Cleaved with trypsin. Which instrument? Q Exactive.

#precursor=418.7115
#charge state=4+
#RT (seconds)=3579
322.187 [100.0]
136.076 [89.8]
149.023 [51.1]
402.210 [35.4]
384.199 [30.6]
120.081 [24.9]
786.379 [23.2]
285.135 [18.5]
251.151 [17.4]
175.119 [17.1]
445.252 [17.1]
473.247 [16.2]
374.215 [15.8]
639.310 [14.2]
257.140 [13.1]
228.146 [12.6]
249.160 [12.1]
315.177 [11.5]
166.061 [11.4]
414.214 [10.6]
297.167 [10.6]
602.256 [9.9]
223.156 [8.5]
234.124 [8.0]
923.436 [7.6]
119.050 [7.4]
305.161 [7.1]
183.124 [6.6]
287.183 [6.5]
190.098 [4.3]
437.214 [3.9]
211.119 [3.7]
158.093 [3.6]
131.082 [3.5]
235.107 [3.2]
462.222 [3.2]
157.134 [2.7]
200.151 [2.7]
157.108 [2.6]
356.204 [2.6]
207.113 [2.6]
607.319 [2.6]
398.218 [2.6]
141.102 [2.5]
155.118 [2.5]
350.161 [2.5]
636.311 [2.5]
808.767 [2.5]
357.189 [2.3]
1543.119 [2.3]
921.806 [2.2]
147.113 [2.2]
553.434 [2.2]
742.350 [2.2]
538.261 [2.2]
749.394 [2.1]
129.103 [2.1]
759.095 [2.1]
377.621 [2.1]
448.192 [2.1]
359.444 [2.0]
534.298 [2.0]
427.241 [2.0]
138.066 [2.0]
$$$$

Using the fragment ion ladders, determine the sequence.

From precursor m/z 418.7115 and charge 4+, the neutral mass comes to 1670.817 Da.

y series, read from the C-terminus, beginning at water plus a proton (19.018):
y1 175.119: +156.101 = R
y2 322.187: +147.068 = F
y3 437.214: +115.027 = D
y4 538.261: +101.047 = T
y5 639.310: +101.049 = T
y6 786.379: +147.069 = F
y7 923.436: +137.057 = H
How far from the last y ion to MH+? 748.39 = an open gap

b ladder as read from the N-terminus, with a proton (1.007) as the base:
b2 228.146: +227.139 = a mass that would fit A + R, or L/I + N, or Q + V
b3 315.177: +87.031 = S
b4 402.210: +87.033 = S
b5 473.247: +71.037 = A
b6 636.311: +163.064 = Y
b7 749.394: +113.083 = L/I

Sequence with mass gaps: <227.139>SSAYLHFTTDFR. Mass does not tell L from I, so L stands for either.

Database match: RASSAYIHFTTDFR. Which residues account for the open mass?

RA weighs 227.138, for the gap of 227.139.
Its calculated mass is 1670.817 Da, and the precursor gives 1670.817.

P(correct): 0.99
Assignments: imm. F = 120.08, imm. Y = 136.08, y1-H2O = 157.11, b3++ = 158.09, y1 = 175.12, a2 = 200.15, internal AY-CO = 207.11, b2-NH3 = 211.12, internal IH-CO = 223.16, b2 = 228.15, internal AY = 235.11, internal IH = 251.15, internal HF-CO = 257.14, internal HF = 285.14, a3 = 287.18, b3-H2O = 297.17, y2-NH3 = 305.16, b3 = 315.18, y2 = 322.19, a4 = 374.22, b4-H2O = 384.20, internal IHF = 398.22, b4 = 402.21, internal YIH = 414.21, y3 = 437.21, a5 = 445.25, y7++ = 462.22, b5 = 473.25, y4 = 538.26, b6 = 636.31, y5 = 639.31, b7 = 749.39, y6 = 786.38, y7 = 923.44